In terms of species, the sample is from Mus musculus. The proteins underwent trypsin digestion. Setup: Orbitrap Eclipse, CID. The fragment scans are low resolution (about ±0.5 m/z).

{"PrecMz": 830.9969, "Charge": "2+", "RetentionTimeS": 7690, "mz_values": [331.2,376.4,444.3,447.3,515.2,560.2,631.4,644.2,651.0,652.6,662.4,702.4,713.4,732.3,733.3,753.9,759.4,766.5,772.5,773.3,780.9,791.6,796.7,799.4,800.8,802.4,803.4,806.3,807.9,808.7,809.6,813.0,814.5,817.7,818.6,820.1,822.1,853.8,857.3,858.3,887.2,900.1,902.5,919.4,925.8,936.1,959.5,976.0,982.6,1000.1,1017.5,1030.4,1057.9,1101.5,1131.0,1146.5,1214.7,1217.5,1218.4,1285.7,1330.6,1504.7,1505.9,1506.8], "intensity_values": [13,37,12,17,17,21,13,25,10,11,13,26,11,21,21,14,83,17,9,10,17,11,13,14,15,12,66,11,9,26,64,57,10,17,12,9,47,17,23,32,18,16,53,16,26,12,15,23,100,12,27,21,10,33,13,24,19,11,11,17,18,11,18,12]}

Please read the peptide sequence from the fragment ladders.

The precursor m/z of 830.9969 at charge 2+ translates to a neutral mass of 1659.979 Da.

Take water plus a proton (19.018) as the start and read the y series from the C-terminus:
y1 376.4: +357.4 = K(+229.16)
y2 447.3: +70.9 = A
y3 560.2: +112.9 = L/I
y4 631.4: +71.2 = A
y5 702.4: +71.0 = A
y6 803.4: +101.0 = T
y7 902.5: +99.1 = V
y8 1017.5: +115.0 = D
y9 1146.5: +129.0 = E
y10 1217.5: +71.0 = A
y11 1330.6: +113.1 = L/I
From: last y ion; to: whole peptide (MH+); difference: 330.4 = T with the terminal +229.16

b series from the N-terminal end, starting value H+ (1.007):
b1 331.2: +330.2 = T with the terminal +229.16
b2 444.3: +113.1 = L/I
b3 515.2: +70.9 = A
b4 644.2: +129.0 = E
b5 759.4: +115.2 = D
b6 858.3: +98.9 = V
b7 959.5: +101.2 = T
b8 1030.4: +70.9 = A
b9 1101.5: +71.1 = A
b10 1214.7: +113.2 = L/I
b11 1285.7: +71.0 = A
(MH+ - H2O) less the final b ion: 357.3 = K(+229.16)

The sequence assigned to this spectrum is (+229.16)-TLAEDVTAALAK(+229.16), and its computed mass is 1659.981 Da. These steps cannot tell L from I.

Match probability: 99%
Fragment ions: b5 at 759.4, y6 at 803.4, y7 at 902.5, p-H2O²⁺ at 822.1, y1 at 376.4, b9 at 1101.5, b6 at 858.3, y8 at 1017.5, y5 at 702.4, b4 at 644.2, y9 at 1146.5, y3 at 560.2, b8 at 1030.4, b10 at 1214.7, y11 at 1330.6, y2 at 447.3, b11 at 1285.7, b3 at 515.2, b7 at 959.5, y4 at 631.4, b1 at 331.2, b2 at 444.3, y10 at 1217.5